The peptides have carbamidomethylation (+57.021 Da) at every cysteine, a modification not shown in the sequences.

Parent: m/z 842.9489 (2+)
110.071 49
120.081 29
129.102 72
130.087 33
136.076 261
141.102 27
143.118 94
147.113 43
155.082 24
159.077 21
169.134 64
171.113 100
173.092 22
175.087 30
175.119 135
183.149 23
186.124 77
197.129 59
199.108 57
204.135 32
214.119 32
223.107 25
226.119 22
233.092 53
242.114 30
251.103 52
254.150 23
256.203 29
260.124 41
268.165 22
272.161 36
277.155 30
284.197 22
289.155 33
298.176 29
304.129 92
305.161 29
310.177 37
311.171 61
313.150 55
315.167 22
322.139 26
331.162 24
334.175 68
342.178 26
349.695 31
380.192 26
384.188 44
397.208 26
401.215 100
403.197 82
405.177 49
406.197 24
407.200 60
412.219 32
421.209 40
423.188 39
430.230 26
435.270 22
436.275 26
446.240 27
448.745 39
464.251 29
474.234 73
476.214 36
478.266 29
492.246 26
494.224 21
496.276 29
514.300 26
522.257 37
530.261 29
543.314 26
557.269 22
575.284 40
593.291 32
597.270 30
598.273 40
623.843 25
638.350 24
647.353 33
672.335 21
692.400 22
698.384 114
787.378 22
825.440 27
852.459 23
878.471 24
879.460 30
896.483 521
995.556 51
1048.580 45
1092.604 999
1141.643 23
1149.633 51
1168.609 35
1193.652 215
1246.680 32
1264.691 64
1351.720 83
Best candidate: AVYSATPVPTPSLPER
Match probability: 99%
Competing matches: none close
Modified residues: none; Formula: C76H121N19O24; Matched intensity: 69%; Cleavages seen: 11 of 15; Protein match: Small ribosomal subunit protein mS35 (MRPS35, P82673); Protein positions: 25-40; Precursor neutral mass: 1683.883 Da
What each peak is: y10 = 1092.604, y8 = 896.483, imm Y = 136.076, y11 = 1193.652, y1 = 175.119, y6 = 698.384, y3 = 401.215, b2 = 171.113, a2 = 143.118, internal YSA-H2O = 304.129, y13 = 1351.720, b4-H2O = 403.197, b5-H2O = 474.234, b3 = 334.175, y12 = 1264.691, internal PV-CO = 169.134, internal PV = 197.129, internal TP = 199.108, internal YS-H2O = 233.092, internal YS = 251.103, y9 = 995.556, y3-NH3 = 384.188, internal SAT = 260.124, b6-H2O = 575.284, b4 = 421.209, y8²⁺ = 448.745, internal YSAT = 423.188, y12-H2O = 1246.680, b6 = 593.291, internal SAT-H2O = 242.114, y8-NH3 = 879.460, internal TPV = 298.176, internal PTPSL = 496.276, a5 = 464.251, b5 = 492.246, y4 = 514.300, internal YSA = 322.139, y12-H2O²⁺ = 623.843, internal YS-CO = 223.107, internal AT-H2O = 155.082, y8-H2O = 878.471, internal AT = 173.092, internal SA = 159.077, b7-H2O = 672.335

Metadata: In terms of species, the sample is from Homo sapiens. Recorded for this sample: clinical group: histologically normal; time: adult; material: natural killer cells; extract: SDS-PAGE gel protein fractionation; method: gel fractionation, LTQ Orbitrap Elite; fraction: 16. Fragmentation = HCD.